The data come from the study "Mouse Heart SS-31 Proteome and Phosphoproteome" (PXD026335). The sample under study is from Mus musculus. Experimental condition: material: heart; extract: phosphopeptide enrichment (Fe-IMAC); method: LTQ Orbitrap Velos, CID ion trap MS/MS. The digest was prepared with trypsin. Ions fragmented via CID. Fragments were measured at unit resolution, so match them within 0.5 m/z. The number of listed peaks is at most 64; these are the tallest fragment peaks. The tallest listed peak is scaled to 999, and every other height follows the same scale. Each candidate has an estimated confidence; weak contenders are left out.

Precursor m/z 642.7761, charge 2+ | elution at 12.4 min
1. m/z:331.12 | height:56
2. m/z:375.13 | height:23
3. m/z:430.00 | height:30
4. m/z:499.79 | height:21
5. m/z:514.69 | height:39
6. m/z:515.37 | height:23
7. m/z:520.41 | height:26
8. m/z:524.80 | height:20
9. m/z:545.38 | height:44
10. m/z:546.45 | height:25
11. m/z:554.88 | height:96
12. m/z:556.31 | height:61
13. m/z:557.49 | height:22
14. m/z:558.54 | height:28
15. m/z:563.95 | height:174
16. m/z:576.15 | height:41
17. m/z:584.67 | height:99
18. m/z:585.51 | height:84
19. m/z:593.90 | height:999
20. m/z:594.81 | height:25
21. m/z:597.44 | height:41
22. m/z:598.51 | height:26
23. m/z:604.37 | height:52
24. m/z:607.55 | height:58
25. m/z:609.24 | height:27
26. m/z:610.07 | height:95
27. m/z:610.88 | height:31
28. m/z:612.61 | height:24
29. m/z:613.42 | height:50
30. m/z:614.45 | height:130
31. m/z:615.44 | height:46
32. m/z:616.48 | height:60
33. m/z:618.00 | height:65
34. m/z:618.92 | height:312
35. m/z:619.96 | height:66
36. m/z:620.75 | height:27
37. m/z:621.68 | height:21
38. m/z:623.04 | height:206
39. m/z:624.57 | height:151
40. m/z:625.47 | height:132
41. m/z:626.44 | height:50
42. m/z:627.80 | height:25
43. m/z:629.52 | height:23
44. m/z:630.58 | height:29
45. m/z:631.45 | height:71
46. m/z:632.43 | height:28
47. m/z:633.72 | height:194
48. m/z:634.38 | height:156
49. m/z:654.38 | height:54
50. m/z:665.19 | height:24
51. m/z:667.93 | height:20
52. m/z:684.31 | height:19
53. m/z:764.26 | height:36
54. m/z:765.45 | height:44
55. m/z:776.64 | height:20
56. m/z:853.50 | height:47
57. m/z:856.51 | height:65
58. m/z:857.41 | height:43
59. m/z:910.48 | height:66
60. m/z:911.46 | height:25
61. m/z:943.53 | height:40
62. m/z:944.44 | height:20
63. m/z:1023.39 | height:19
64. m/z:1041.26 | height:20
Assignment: ASSEGAQGS[Phospho]VSPK
Certainty: moderate
Close rivals: ASSEGAQGSVS[Phospho]PK (very weak)
The peaks do not settle the modification site.
Identified fragments for the leading candidate:
1. m/z:331.12 | height:56 | annotation:y3
2. m/z:375.13 | height:23 | annotation:b4
3. m/z:430.00 | height:30 | annotation:unassigned
4. m/z:499.79 | height:21 | annotation:unassigned
5. m/z:514.69 | height:39 | annotation:unassigned
6. m/z:515.37 | height:23 | annotation:unassigned
7. m/z:520.41 | height:26 | annotation:unassigned
8. m/z:524.80 | height:20 | annotation:unassigned
9. m/z:545.38 | height:44 | annotation:unassigned
10. m/z:546.45 | height:25 | annotation:unassigned
11. m/z:554.88 | height:96 | annotation:y11-H2O++
12. m/z:556.31 | height:61 | annotation:y6-H3PO4
13. m/z:557.49 | height:22 | annotation:y6-H3PO4 13C
14. m/z:558.54 | height:28 | annotation:unassigned
15. m/z:563.95 | height:174 | annotation:y11++
16. m/z:576.15 | height:41 | annotation:unassigned
17. m/z:584.67 | height:99 | annotation:unassigned
18. m/z:585.51 | height:84 | annotation:unassigned
19. m/z:593.90 | height:999 | annotation:precursor-H3PO4++
20. m/z:594.81 | height:25 | annotation:unassigned
21. m/z:597.44 | height:41 | annotation:y5
22. m/z:598.51 | height:26 | annotation:unassigned
23. m/z:604.37 | height:52 | annotation:unassigned
24. m/z:607.55 | height:58 | annotation:unassigned
25. m/z:609.24 | height:27 | annotation:unassigned
26. m/z:610.07 | height:95 | annotation:unassigned
27. m/z:610.88 | height:31 | annotation:unassigned
28. m/z:612.61 | height:24 | annotation:unassigned
29. m/z:613.42 | height:50 | annotation:b7-H2O
30. m/z:614.45 | height:130 | annotation:b7-NH3
31. m/z:615.44 | height:46 | annotation:b7-NH3 13C
32. m/z:616.48 | height:60 | annotation:unassigned
33. m/z:618.00 | height:65 | annotation:unassigned
34. m/z:618.92 | height:312 | annotation:unassigned
35. m/z:619.96 | height:66 | annotation:unassigned
36. m/z:620.75 | height:27 | annotation:unassigned
37. m/z:621.68 | height:21 | annotation:unassigned
38. m/z:623.04 | height:206 | annotation:unassigned
39. m/z:624.57 | height:151 | annotation:unassigned
40. m/z:625.47 | height:132 | annotation:unassigned
41. m/z:626.44 | height:50 | annotation:unassigned
42. m/z:627.80 | height:25 | annotation:unassigned
43. m/z:629.52 | height:23 | annotation:unassigned
44. m/z:630.58 | height:29 | annotation:unassigned
45. m/z:631.45 | height:71 | annotation:b7
46. m/z:632.43 | height:28 | annotation:b7 13C
47. m/z:633.72 | height:194 | annotation:precursor-H2O++
48. m/z:634.38 | height:156 | annotation:unassigned
49. m/z:654.38 | height:54 | annotation:y6
50. m/z:665.19 | height:24 | annotation:unassigned
51. m/z:667.93 | height:20 | annotation:unassigned
52. m/z:684.31 | height:19 | annotation:y7-H3PO4
53. m/z:764.26 | height:36 | annotation:unassigned
54. m/z:765.45 | height:44 | annotation:y7-NH3
55. m/z:776.64 | height:20 | annotation:unassigned
56. m/z:853.50 | height:47 | annotation:y8
57. m/z:856.51 | height:65 | annotation:b10-H3PO4
58. m/z:857.41 | height:43 | annotation:b10-H3PO4 13C
59. m/z:910.48 | height:66 | annotation:y9
60. m/z:911.46 | height:25 | annotation:y9 13C
61. m/z:943.53 | height:40 | annotation:b11-H3PO4
62. m/z:944.44 | height:20 | annotation:b11-H3PO4 13C
63. m/z:1023.39 | height:19 | annotation:b11-H2O
64. m/z:1041.26 | height:20 | annotation:unassigned